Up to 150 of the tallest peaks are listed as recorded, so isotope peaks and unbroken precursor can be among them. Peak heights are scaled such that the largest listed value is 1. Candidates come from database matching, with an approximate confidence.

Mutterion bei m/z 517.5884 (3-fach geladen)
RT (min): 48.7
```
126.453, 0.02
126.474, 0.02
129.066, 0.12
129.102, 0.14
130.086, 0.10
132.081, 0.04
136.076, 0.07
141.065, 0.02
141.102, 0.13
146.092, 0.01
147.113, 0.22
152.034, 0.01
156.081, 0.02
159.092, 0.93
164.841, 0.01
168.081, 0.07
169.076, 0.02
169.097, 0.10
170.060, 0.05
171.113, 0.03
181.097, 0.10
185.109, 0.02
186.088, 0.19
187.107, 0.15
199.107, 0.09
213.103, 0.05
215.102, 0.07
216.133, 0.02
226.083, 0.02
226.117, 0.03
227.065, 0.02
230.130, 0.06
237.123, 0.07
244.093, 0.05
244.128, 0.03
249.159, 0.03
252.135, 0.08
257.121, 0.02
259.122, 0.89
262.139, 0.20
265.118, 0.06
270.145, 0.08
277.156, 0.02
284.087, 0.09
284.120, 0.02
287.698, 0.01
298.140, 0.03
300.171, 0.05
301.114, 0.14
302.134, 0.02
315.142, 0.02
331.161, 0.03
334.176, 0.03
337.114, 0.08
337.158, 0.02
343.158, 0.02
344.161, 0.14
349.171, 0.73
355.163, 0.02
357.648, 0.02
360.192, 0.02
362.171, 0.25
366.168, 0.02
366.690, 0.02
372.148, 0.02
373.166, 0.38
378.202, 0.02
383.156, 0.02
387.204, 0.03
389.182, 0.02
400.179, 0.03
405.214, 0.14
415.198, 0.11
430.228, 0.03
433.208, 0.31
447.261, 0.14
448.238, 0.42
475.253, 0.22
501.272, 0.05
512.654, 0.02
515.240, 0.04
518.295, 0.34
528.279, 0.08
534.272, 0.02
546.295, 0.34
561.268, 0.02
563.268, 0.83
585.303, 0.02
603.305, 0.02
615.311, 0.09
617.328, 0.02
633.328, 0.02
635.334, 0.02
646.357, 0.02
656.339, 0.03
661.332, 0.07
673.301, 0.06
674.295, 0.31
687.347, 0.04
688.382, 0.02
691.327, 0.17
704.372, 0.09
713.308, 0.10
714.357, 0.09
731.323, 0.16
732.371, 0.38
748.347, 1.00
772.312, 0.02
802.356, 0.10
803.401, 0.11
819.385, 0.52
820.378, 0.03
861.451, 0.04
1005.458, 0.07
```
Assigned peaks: 147.113 y_1 +K, 262.139 y_2 +D, 349.171 y_3 +S, 448.238 y_4 +V, 563.268 y_5 +D, 691.327 y_6 +Q, 748.347 y_7 +G, 819.385 y_8 +A, 1005.458 y_9 +W, 169.097 b_2 +AP, 270.145 b_3 +T, 433.208 b_4 +Y, 546.295 b_5 +I, 732.371 b_6 +W, 803.401 b_7 +A, 129.102 y_1-H2O, 130.086 y_1-NH3, 244.128 y_2-H2O, 331.161 y_3-H2O, 430.228 y_4-H2O, 674.295 y_6-NH3, 337.158 y_6-H2O^2, 731.323 y_7-NH3, 366.168 y_7-NH3^2, 802.356 y_8-NH3, 252.135 b_3-H2O, 415.198 b_4-H2O, 528.279 b_5-H2O, 714.357 b_6-H2O, 141.102 a_2, 405.214 a_4, 518.295 a_5, 704.372 a_6, 129.066 internal AG, 171.113 internal PT-CO, 181.097 internal PT-H2O, 186.088 internal GQ, 187.107 internal VS, 199.107 internal PT, 215.102 internal DV, 237.123 internal TY-CO, 244.093 internal QD, 249.159 internal YI-CO, 265.118 internal TY, 277.156 internal YI, 300.171 internal IW, 301.114 internal GQD, 302.134 internal DVS, 343.158 internal QDV, 344.161 internal PTY-H2O, 360.192 internal TYI-H2O, 362.171 internal PTY, 378.202 internal TYI, 475.253 internal PTYI, 534.272 internal YIWA, 661.332 internal PTYIW, 136.076 Imm-Y, 159.092 Imm-W
Interpretation: APTYIWAGQDVSDK (99%)
Modified residues: none | Elemental formula: C70H103N17O23 | Calculated monoisotopic mass: 1549.7413 Da | Explained intensity: 77% | Protein's organism: Sordaria macrospora | Precursor neutral mass: 1549.743 Da

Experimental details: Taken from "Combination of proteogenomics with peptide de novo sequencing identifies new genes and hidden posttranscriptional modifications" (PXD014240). Species: Sordaria macrospora. The peptides result from digestion with trypsin.